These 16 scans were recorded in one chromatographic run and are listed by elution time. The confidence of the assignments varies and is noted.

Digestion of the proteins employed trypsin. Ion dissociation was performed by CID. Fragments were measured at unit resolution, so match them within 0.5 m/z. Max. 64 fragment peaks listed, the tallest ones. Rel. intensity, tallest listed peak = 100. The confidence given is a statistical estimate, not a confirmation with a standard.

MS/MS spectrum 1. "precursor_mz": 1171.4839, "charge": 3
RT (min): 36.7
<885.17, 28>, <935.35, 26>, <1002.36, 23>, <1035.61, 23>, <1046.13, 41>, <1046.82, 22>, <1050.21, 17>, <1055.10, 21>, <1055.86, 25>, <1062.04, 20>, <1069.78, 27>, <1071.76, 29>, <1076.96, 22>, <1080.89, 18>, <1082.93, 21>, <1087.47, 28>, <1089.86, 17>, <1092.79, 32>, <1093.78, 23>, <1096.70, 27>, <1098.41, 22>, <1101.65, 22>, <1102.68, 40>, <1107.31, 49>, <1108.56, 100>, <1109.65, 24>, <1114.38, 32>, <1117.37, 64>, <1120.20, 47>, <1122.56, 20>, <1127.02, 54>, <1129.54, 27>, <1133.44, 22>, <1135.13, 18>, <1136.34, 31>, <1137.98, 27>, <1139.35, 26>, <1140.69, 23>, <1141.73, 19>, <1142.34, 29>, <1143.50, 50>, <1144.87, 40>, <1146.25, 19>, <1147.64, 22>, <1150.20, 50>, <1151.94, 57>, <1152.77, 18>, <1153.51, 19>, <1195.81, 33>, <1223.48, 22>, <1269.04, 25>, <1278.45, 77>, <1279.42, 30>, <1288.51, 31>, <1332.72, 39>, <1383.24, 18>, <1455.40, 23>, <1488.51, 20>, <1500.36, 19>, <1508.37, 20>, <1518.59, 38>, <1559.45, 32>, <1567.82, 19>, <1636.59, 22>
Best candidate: SANSSSDTVSVDHDSSGNQGATEPMDTETQEDGR with an M+1 precursor
Reliability: 0.90
Theoretical neutral mass: 3510.4197 Da | Observed mass: 3511.430 Da (M+1 peak)
Marked peaks: y8 = 935.35, y11 = 1278.45, y15 = 1636.59, y24²⁺ = 1288.51, y33³⁺ = 1142.34, b11 = 1035.61, b21²⁺ = 1002.36, b23²⁺ = 1117.37, b30²⁺ = 1518.59, b12-NH3 = 1133.44, y11+i = 1279.42

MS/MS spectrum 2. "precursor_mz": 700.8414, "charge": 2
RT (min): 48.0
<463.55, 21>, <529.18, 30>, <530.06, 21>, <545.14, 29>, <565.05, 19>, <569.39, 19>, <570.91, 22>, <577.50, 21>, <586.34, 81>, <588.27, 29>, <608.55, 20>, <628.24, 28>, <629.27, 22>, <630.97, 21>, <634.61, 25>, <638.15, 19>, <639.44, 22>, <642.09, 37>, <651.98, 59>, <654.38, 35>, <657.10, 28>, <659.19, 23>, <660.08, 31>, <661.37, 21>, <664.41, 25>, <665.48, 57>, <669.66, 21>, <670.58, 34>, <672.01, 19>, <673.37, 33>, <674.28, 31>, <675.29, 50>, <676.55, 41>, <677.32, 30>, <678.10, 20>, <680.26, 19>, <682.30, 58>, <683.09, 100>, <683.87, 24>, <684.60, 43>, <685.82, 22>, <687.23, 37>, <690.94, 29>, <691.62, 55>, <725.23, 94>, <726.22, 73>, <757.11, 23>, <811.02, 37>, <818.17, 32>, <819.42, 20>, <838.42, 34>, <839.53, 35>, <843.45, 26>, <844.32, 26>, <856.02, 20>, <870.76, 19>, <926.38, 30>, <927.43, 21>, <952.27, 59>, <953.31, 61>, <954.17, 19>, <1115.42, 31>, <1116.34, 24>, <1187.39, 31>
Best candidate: VNAYNLSDN[Deamidated]VYK
Reliability: 0.65
Other contenders: VN[Deamidated]AYNLSDNVYK [0.15]; VNAYN[Deamidated]LSDNVYK [0.10]
Positional isomers that this scan does not fully resolve.
Observed mass: 1399.668 Da
Marked peaks for the first candidate: y5 = 639.44, y6 = 726.22, y7 = 839.53, y8 = 953.31, y10 = 1187.39, b6 = 675.29, b5-NH3 = 545.14, p-H2O²⁺ = 691.62, y8+i = 954.17

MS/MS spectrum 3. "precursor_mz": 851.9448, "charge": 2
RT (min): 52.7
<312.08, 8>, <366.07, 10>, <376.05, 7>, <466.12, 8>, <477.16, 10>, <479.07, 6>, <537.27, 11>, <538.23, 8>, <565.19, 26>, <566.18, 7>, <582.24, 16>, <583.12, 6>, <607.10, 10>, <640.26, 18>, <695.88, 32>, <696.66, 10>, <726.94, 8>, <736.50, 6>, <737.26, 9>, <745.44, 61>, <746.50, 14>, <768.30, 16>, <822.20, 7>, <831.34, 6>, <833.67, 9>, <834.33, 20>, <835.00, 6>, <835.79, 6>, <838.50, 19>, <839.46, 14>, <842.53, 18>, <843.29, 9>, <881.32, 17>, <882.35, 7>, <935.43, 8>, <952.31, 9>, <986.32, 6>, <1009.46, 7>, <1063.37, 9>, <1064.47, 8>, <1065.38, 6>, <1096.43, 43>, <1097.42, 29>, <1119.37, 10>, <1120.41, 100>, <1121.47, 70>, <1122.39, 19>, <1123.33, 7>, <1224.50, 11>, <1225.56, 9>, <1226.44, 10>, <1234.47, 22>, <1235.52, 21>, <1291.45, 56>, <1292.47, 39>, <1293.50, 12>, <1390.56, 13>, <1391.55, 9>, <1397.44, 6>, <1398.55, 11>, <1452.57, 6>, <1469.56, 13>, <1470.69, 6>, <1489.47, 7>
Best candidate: LPNSPMKAQ[Deamidated]KGSSQTK
Reliability: 0.20
Other contenders: LPNSPMKAQKGSSQ[Deamidated]TK [0.15]; other [0.65]
Positional isomers that this scan does not fully resolve.
Observed mass: 1701.875 Da
Marked peaks for the first candidate: y3 = 376.05, y6 = 607.10, y9 = 935.43, y10 = 1063.37, y12 = 1291.45, b6 = 640.26, b7 = 768.30, b10 = 1096.43, b8-NH3 = 822.20, b10+i = 1097.42, y12+i = 1292.47

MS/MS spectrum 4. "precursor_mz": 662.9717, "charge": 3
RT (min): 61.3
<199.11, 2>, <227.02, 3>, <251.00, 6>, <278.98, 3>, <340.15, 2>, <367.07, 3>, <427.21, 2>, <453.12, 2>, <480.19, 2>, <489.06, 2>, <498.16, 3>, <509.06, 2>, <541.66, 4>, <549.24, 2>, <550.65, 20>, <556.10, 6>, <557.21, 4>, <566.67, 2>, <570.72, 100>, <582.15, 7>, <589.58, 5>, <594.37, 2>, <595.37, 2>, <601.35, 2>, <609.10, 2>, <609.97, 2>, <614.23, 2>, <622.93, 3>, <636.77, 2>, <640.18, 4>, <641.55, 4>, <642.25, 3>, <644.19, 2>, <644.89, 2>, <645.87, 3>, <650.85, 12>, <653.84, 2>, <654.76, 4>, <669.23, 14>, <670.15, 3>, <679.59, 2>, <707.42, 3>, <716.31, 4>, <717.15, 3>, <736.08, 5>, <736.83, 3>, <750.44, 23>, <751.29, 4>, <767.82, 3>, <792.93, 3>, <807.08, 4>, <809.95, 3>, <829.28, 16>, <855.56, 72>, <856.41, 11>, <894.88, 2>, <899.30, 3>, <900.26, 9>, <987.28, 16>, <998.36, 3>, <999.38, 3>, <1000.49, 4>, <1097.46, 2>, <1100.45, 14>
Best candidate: ELKDSEDSLDSVLCYDR
Reliability: 0.99
Theoretical neutral mass: 1985.8888 Da | Observed mass: 1985.893 Da
Marked peaks: y3 = 453.12, y5 = 669.23, y7 = 855.56, b10²⁺ = 566.67, b13²⁺ = 716.31, b14²⁺ = 767.82, y6-H2O = 750.44, b12-H2O²⁺ = 650.85, y5+i = 670.15, y7+i = 856.41

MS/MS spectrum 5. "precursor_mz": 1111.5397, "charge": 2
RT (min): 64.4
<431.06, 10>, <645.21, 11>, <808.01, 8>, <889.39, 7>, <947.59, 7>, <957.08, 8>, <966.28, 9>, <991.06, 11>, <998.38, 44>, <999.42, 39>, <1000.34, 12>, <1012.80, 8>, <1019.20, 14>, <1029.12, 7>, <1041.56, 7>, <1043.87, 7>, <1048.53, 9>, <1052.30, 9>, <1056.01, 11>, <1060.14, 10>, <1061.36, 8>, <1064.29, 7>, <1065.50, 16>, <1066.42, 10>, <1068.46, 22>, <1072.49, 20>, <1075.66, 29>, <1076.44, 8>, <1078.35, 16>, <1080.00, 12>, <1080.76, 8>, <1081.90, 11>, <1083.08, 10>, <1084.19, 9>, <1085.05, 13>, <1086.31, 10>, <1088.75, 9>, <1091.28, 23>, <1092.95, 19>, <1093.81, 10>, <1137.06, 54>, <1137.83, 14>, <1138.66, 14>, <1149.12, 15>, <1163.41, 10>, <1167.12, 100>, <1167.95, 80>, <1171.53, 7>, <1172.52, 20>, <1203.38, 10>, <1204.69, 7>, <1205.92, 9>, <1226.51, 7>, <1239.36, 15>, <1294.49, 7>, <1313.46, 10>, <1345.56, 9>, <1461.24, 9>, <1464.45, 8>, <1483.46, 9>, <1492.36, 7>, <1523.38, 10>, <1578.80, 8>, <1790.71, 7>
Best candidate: unassigned
Observed mass: 2221.065 Da

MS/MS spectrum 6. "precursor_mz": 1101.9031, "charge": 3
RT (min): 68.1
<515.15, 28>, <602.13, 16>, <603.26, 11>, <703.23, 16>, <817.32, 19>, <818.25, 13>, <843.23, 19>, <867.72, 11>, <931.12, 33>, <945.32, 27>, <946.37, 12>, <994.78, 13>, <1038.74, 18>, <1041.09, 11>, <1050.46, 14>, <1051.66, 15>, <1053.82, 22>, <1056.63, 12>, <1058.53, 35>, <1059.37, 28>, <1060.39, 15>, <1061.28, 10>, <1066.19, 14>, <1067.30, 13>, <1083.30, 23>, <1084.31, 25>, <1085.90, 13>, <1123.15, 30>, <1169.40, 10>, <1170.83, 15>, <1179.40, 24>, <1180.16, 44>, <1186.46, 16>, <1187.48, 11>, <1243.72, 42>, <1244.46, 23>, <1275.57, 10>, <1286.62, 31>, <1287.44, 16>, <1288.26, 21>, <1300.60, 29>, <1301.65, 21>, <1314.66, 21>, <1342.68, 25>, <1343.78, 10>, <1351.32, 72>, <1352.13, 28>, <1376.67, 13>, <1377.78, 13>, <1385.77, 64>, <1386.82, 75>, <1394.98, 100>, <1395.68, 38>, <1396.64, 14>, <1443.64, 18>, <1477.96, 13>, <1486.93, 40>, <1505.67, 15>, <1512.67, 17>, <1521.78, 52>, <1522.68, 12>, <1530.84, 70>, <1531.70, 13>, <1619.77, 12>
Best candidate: LDSTQLQQLHNQVLLEQQQLQNTSPSSPK with an M+1 precursor
Reliability: 0.90
Theoretical neutral mass: 3301.6902 Da | Observed mass: 3302.687 Da (M+1 peak)
Marked peaks: y5 = 515.15, y6 = 602.13, y7 = 703.23, y8 = 817.32, y9 = 945.32, y10 = 1058.53, y11 = 1186.46, y12 = 1314.66, y15²⁺ = 843.23, b13 = 1505.67, b16²⁺ = 931.12, b17²⁺ = 994.78, b19²⁺ = 1123.15, b20²⁺ = 1179.40, b21²⁺ = 1243.72, b22²⁺ = 1300.60, b23²⁺ = 1351.32, b24²⁺ = 1394.98, b26²⁺ = 1486.93, y11-NH3 = 1169.40, b24-H2O²⁺ = 1385.77, y25²⁺ or b25²⁺ = 1443.64, y9+i = 946.37, y10+i = 1059.37, y11+i = 1187.48

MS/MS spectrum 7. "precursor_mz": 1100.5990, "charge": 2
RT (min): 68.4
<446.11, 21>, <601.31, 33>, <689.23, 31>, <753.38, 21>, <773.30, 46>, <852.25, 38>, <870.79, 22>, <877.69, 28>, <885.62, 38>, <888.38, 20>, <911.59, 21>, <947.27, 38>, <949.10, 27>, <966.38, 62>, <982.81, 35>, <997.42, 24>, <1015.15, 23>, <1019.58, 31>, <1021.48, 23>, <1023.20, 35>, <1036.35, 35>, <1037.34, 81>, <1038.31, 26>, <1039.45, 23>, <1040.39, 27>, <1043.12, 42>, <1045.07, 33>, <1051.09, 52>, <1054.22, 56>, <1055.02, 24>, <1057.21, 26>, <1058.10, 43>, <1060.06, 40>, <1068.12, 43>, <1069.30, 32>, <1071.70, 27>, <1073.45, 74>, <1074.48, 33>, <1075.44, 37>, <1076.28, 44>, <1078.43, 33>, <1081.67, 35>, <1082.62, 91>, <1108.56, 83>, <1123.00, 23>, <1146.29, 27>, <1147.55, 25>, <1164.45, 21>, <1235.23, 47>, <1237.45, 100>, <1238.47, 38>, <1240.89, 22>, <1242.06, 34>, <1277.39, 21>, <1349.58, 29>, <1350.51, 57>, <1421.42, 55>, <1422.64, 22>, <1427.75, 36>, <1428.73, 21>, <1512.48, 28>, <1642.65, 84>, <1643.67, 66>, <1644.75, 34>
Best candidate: VAGMAKPNMIISVN[Deamidated]GDLVTIR
Reliability: 0.75
Other contenders: other [0.25]
Observed mass: 2199.183 Da
Marked peaks: y5 = 601.31, y7 = 773.30, y8 = 888.38, y10 = 1074.48, y15 = 1642.65, y20²⁺ = 1051.09, b14 = 1427.75, b14+i = 1428.73, y15+i = 1643.67

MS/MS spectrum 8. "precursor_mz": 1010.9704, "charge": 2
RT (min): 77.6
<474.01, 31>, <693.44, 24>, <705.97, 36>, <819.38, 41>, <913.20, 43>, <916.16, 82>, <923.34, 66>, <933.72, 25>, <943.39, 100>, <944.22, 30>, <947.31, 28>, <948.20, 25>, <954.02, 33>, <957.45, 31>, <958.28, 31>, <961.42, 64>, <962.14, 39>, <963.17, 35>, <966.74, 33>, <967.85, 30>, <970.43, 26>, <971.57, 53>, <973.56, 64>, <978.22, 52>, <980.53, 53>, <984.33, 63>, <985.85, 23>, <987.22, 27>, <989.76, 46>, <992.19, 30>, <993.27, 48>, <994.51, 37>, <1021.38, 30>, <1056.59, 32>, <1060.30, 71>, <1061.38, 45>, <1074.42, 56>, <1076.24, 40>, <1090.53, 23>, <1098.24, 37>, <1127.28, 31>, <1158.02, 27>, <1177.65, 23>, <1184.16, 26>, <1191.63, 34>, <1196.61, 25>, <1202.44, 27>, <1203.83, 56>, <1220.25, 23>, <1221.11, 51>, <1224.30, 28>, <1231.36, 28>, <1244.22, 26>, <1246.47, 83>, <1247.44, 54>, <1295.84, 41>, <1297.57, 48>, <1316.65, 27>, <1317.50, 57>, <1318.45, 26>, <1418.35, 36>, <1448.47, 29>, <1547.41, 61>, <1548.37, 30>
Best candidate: IGGSEEMAWLQICEPTEK
Reliability: 0.99
Theoretical neutral mass: 2019.9282 Da | Observed mass: 2019.926 Da
Marked peaks: y4 = 474.01, y6 = 705.97, y7 = 819.38, y8 = 947.31, y9 = 1060.30, y10 = 1246.47, y11 = 1317.50, y12 = 1448.47, b9 = 961.42, b10 = 1074.42, b11 = 1202.44, b13 = 1418.35, b14 = 1547.41, y9+i = 1061.38, y10+i = 1247.44, y11+i = 1318.45, b14+i = 1548.37

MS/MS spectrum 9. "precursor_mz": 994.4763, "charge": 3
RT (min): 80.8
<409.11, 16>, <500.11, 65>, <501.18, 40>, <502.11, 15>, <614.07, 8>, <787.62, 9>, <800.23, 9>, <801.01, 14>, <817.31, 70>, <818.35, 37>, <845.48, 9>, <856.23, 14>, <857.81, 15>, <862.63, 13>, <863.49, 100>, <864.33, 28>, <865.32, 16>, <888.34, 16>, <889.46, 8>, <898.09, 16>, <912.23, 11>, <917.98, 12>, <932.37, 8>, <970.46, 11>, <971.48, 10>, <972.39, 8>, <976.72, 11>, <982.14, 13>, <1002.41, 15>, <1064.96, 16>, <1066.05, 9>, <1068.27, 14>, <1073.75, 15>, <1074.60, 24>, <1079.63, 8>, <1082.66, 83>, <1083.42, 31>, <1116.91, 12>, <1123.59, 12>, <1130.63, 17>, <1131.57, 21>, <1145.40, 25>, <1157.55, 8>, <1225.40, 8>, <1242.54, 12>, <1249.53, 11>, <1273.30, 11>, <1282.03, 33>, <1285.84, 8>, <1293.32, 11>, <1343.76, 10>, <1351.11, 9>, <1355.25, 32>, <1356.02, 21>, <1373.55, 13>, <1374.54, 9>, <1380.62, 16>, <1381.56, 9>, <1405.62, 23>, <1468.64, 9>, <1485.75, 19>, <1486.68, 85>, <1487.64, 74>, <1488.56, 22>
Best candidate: VDHFVQWGVDNYNYLQNAPPGFFPR with an M+1 precursor
Reliability: 0.80
Other contenders: other [0.20]
Observed mass: 2980.407 Da (M+1 peak)
Marked peaks: y7 = 817.31, y7²⁺ = 409.11, y8 = 888.34, y9 = 1002.41, y10 = 1130.63, b7 = 912.23, b9 = 1068.27, b13²⁺ = 787.62, b18²⁺ = 1082.66, b22²⁺ = 1282.03, b23²⁺ = 1355.25, y7-NH3 = 800.23, y7+i = 818.35, y8+i = 889.46

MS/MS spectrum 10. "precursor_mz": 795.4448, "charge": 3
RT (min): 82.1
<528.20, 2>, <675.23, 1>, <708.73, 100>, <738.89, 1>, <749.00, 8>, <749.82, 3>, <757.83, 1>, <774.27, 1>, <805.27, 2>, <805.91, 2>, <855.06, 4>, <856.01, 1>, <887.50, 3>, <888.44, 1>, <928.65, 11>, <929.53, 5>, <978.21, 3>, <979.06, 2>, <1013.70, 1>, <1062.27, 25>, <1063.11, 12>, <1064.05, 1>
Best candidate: LFPAVFVLPTHQNVVQFELGK with an M+1 precursor
Reliability: 0.85
Other contenders: other [0.15]
Theoretical neutral mass: 2382.3100 Da | Observed mass: 2383.313 Da (M+1 peak)
Marked peaks: y13²⁺ = 749.00, y14²⁺ = 805.91, y15²⁺ = 855.06, y16²⁺ = 928.65, y17²⁺ = 978.21, y19²⁺ = 1062.27, y19³⁺ = 708.73, b8 = 887.50, b8+i = 888.44

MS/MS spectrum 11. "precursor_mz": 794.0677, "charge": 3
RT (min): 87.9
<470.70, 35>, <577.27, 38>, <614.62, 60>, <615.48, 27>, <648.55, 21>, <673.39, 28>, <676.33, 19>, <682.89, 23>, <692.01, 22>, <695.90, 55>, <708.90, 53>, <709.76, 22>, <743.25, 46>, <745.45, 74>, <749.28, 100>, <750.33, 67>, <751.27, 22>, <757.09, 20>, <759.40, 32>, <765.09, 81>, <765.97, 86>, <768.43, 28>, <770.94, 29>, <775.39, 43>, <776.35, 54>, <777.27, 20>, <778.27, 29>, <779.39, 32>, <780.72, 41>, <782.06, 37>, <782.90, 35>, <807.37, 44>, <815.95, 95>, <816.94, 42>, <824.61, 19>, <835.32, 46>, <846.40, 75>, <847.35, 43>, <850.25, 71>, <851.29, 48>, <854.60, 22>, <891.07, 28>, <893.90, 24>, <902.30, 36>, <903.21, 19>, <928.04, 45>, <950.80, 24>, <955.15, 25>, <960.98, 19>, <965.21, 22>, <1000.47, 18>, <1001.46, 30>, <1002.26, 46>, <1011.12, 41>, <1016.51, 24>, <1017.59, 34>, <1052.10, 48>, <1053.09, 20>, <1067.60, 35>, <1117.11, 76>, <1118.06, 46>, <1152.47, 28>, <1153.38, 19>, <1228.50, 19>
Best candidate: EFN[Deamidated]GQHFILEEAITGDFALVK with an M+1 precursor
Reliability: 0.85
Other contenders: other [0.15]
Theoretical neutral mass: 2378.1794 Da | Observed mass: 2379.181 Da (M+1 peak)
Marked peaks: y7 = 749.28, y8 = 850.25, y19²⁺ = 1052.10, b11²⁺ = 673.39, b12²⁺ = 708.90, b14²⁺ = 815.95, b18²⁺ = 1011.12, b19²⁺ = 1067.60, b20²⁺ = 1117.11, y15-H2O²⁺ = 824.61, y5 or b5 = 577.27, y16²⁺ or b16²⁺ = 902.30, y8+i = 851.29

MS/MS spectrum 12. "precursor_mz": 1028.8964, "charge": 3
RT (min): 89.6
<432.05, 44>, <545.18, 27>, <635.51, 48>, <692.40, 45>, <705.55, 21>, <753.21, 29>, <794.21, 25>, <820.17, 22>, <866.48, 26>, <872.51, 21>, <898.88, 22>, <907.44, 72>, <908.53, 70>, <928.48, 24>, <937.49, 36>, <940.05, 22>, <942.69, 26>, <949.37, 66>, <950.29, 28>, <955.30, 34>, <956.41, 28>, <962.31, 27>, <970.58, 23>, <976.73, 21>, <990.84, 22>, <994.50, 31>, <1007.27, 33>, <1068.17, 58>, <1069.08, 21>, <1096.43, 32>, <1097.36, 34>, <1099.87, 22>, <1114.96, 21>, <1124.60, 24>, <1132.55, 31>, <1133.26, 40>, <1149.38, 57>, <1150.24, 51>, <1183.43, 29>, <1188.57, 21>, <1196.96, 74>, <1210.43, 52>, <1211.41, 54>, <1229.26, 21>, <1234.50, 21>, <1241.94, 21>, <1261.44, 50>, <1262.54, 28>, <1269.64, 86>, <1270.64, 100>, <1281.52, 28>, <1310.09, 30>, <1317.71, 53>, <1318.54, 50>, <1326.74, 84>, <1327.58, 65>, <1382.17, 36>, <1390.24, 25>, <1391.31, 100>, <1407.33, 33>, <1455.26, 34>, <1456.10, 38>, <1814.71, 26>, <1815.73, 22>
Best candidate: ALSHILQTPIEILQADAPPIIVGEEYPR with an M+1 precursor
Reliability: 0.25
Other contenders: ALSHILQ[Deamidated]TPIEILQADAPPIIVGEEYPR [0.05]; other [0.70]
The extra dalton could be deamidation or an isotope peak.
Observed mass: 3083.667 Da (M+1 peak)
Marked peaks for the first candidate: y11 = 1269.64, b6 = 635.51, b16²⁺ = 872.51, b27²⁺ = 1455.26

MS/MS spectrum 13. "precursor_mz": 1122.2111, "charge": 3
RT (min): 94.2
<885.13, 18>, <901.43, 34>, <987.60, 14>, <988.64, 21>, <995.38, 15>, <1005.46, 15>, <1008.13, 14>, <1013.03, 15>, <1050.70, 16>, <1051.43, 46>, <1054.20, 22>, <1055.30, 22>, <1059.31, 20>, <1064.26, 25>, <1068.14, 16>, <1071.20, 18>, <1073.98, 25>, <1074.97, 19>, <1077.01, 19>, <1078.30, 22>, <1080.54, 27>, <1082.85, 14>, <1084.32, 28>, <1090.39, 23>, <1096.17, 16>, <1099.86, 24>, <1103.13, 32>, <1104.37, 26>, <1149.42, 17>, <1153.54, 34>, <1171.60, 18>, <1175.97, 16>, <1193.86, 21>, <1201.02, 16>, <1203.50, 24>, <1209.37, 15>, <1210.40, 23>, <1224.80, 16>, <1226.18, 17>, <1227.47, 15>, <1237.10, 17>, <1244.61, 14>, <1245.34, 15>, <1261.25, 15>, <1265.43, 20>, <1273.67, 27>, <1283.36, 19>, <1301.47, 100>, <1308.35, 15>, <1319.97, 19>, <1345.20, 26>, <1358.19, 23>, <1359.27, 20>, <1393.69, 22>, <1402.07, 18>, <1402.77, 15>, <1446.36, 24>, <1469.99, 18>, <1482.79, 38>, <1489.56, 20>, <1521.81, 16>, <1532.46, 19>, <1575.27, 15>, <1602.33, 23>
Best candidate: LTDAC[Carbamidomethyl]SGLQGFLIFHSFGGGTGSGFTSLLMER with an M+1 precursor
Reliability: 0.20
Other contenders: LTDAC[Carbamidomethyl]SGLQ[Deamidated]GFLIFHSFGGGTGSGFTSLLMER [0.05]; other [0.75]
Observed mass: 3363.611 Da (M+1 peak)
Marked peaks for the first candidate: y20²⁺ = 1051.43, y24²⁺ = 1273.67, y30²⁺ = 1575.27, b21²⁺ or y31³⁺ = 1084.32

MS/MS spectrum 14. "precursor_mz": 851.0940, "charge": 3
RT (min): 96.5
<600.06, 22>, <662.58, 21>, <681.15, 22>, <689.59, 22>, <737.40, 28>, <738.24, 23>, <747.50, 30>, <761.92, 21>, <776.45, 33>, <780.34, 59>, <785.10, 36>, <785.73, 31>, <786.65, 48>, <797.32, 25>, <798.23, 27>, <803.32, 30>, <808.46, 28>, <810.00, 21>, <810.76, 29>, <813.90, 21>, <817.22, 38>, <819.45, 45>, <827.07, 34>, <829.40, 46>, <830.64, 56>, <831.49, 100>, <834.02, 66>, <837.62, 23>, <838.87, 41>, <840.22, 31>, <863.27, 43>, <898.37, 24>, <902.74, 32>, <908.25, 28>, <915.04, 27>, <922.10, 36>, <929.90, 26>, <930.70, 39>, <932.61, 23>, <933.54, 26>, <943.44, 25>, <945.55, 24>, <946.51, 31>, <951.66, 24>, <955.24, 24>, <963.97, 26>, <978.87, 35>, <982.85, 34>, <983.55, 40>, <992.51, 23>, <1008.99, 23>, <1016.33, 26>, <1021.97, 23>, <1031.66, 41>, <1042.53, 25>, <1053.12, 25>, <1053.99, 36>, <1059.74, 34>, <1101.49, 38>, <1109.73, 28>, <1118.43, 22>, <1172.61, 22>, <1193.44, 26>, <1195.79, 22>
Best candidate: AMSQDGASQFQEVILQ[Deamidated]ELELSVK
Reliability: 0.65
Other contenders: other [0.35]
Observed mass: 2550.260 Da
Marked peaks: y7 = 817.22, y8 = 946.51, y9 = 1059.74, y10 = 1172.61, y14²⁺ = 838.87, y15²⁺ = 902.74, b15²⁺ = 803.32, b17²⁺ = 932.61, y9-NH3 = 1042.53

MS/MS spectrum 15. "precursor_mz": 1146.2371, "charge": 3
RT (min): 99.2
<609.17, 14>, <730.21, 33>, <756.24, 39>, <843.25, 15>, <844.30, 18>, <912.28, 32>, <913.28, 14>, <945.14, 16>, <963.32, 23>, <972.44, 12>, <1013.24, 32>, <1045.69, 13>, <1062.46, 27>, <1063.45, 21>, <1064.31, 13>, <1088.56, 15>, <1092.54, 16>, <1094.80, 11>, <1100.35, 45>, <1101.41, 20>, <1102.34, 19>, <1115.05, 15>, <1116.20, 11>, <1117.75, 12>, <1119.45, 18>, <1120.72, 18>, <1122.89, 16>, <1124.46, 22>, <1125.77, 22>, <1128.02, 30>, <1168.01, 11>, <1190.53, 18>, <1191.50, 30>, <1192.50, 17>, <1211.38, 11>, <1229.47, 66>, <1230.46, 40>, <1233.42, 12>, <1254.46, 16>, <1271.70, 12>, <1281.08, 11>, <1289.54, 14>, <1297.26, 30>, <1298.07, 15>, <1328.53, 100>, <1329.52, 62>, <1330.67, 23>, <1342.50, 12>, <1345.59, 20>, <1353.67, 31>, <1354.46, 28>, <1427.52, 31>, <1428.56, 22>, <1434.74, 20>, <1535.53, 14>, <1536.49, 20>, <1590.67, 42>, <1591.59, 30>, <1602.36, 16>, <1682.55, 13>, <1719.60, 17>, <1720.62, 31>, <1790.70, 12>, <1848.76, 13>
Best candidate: SAIRDNNPVVMLENELMYGVAFELPAEAQSK with an M+1 precursor
Reliability: 0.80
Other contenders: other [0.20]
Observed mass: 3435.689 Da (M+1 peak)
Marked peaks: y7 = 730.21, y8 = 843.25, y9 = 972.44, y10 = 1119.45, y11 = 1190.53, y12 = 1289.54, b18²⁺ = 1045.69, b23²⁺ = 1297.26, b24²⁺ = 1353.67, y12-H2O = 1271.70

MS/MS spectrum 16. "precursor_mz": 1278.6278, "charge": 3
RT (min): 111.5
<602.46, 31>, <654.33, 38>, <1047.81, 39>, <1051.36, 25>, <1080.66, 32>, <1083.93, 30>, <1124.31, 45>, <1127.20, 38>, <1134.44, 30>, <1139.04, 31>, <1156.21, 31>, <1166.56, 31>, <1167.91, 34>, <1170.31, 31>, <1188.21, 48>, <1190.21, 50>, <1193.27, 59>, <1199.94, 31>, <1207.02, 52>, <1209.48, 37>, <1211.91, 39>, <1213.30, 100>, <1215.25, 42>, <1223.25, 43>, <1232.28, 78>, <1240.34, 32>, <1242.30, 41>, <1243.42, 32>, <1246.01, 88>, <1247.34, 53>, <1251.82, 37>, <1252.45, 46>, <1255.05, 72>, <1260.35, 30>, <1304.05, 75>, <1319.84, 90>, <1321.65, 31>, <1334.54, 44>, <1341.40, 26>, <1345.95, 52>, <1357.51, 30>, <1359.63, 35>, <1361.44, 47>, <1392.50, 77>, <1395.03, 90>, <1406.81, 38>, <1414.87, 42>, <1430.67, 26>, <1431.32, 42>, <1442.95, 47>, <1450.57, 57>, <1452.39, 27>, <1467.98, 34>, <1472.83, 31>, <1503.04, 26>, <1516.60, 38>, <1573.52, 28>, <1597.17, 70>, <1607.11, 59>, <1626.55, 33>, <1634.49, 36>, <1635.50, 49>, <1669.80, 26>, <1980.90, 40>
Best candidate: GLMAIDC[Carbamidomethyl]PYTGIVNYQQVALSFAQDFQ[Deamidated]EAGGSILR
Reliability: 0.50
Other contenders: GLMAIDC[Carbamidomethyl]PYTGIVNYQQVALSFAQ[Deamidated]DFQEAGGSILR [0.05]; other [0.45]
Positional isomers that this scan does not fully resolve.
Observed mass: 3832.862 Da
Marked peaks for the first candidate: y6 = 602.46, y12 = 1321.65, y13 = 1392.50, y15 = 1626.55, y20²⁺ = 1083.93, b19²⁺ = 1047.81, b26²⁺ = 1452.39, b27²⁺ = 1516.60